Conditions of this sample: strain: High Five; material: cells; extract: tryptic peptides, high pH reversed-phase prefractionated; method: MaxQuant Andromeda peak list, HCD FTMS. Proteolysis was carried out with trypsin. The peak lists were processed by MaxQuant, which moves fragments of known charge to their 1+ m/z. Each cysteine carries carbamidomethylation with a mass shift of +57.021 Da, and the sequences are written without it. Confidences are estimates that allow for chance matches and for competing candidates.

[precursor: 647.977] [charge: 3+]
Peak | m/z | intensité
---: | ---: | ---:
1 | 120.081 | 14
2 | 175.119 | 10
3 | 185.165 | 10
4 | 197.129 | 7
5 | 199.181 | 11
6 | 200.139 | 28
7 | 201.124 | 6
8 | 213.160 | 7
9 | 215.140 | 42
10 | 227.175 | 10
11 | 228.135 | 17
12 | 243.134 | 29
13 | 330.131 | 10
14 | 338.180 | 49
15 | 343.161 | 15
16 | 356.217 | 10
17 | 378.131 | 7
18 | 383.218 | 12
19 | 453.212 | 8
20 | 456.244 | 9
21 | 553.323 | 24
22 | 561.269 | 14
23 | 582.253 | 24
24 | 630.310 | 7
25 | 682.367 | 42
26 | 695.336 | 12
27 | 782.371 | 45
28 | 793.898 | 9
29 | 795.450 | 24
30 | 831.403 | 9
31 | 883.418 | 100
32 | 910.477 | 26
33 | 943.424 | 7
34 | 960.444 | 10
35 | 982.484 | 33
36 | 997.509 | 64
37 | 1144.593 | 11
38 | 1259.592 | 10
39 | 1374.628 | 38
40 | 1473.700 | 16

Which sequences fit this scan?
NLDLFNNEVTSIEDYR, probability 0.99

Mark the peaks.
imm F = 120.08, y1+ = 175.12, a2+ = 200.14, int. VT = 201.12, int. IE-CO = 215.14, b2+ = 228.14, int. IE = 243.13, y2+ = 338.18, b3+ = 343.16, y3+ = 453.21, b4+ = 456.24, y4+ = 582.25, y5+ = 695.34, y6+ = 782.37, b7+ = 831.40, y7+ = 883.42, b8-NH3+ = 943.42, b8+ = 960.44, y8+ = 982.48

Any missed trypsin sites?
No missed cleavages.

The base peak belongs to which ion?
At m/z 883.418 the ion is y7+, which denotes the last 7 residues (TSIEDYR), charge 1+.